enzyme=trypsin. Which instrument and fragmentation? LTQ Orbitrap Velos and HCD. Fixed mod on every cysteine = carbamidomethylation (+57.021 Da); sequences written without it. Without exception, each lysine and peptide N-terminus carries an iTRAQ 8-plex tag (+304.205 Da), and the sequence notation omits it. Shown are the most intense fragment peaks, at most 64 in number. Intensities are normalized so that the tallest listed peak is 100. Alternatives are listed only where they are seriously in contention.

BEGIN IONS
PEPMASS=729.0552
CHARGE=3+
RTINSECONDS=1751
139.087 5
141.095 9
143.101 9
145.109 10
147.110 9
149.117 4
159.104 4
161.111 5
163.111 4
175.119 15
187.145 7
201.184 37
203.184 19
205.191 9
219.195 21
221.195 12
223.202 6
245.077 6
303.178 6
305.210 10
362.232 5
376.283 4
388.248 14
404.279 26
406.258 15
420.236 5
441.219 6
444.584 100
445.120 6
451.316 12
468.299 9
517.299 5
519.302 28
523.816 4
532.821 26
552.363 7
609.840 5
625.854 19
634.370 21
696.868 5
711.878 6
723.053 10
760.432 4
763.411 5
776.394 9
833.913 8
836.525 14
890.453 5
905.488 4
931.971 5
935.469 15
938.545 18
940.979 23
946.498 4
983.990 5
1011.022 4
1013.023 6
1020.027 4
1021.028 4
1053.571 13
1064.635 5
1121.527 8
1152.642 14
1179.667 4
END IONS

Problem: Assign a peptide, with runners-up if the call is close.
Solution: TIDEGDADEVTKQR, 99%

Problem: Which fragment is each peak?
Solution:
- y1, 175.119
- y2, 303.178
- intact tag, 305.210
- b1, 406.258
- y5^2+, 468.299
- y6-18^2+, 523.816
- y6^2+, 532.821
- y8^2+, 625.854
- b3, 634.370
- y10^2+, 711.878
- precursor-18^3+, 723.053
- b4, 763.411
- y11^2+, 776.394
- y12^2+, 833.913
- y4, 836.525
- y13^2+, 890.453
- b6, 935.469
- y6, 1064.635
- b8, 1121.527
- y7, 1179.667

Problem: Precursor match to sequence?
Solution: With a calculated m/z of 729.0567, the error comes to -2.1 ppm.

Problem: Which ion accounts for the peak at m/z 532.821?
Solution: The ion at m/z 532.821 is y6^2+, corresponding to the last 6 residues (EVTKQR), charge 2+.

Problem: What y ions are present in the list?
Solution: y1, y2, y4, y5, y6, y7, y8, y10, y11, y12 and y13.